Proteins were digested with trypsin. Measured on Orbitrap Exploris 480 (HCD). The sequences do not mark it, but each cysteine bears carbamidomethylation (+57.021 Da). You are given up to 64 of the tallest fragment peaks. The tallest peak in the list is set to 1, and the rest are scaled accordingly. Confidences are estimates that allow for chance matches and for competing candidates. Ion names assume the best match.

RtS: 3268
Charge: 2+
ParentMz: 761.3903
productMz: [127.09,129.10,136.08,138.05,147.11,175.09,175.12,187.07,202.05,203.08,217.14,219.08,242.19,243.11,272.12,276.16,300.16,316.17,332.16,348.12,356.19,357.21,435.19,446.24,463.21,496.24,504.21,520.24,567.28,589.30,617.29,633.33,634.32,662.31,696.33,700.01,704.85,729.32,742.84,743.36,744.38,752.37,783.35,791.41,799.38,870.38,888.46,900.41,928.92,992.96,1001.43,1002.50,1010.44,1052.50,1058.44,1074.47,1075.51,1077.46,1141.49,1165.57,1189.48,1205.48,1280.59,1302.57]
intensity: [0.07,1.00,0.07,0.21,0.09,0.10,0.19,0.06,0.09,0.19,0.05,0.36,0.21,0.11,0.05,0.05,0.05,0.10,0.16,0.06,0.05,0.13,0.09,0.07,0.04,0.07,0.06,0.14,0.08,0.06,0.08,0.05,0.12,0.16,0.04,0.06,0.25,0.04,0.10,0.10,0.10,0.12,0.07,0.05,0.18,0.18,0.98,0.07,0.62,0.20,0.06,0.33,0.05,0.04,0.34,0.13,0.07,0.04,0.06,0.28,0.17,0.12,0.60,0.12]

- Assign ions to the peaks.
  y1 = 175.12; y6 = 791.41; y7 = 888.46; y8 = 1002.50; y9 = 1165.57; y10 = 1280.59; y11 2+ = 704.85; b2 = 242.19; b3 = 357.21; b5 = 634.32; y11-NH3 2+ = 696.33; b5-NH3 = 617.29; internal-YNPE = 504.21; imm Y = 136.08

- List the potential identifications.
  LKDYNPETCILR
Probability correct: 99%
Likely also present: AM[Oxidation]IMGMSSEAGYEK/2 at m/z 760.82, with y1 = 147.11; b2 = 219.08; y2 = 276.16; b3 = 332.16; b4 = 463.21; y4 = 496.24; y5 = 567.28; y7 = 783.35; y8 = 870.38; y10 = 1058.44; y11 = 1189.48; y12 = 1302.57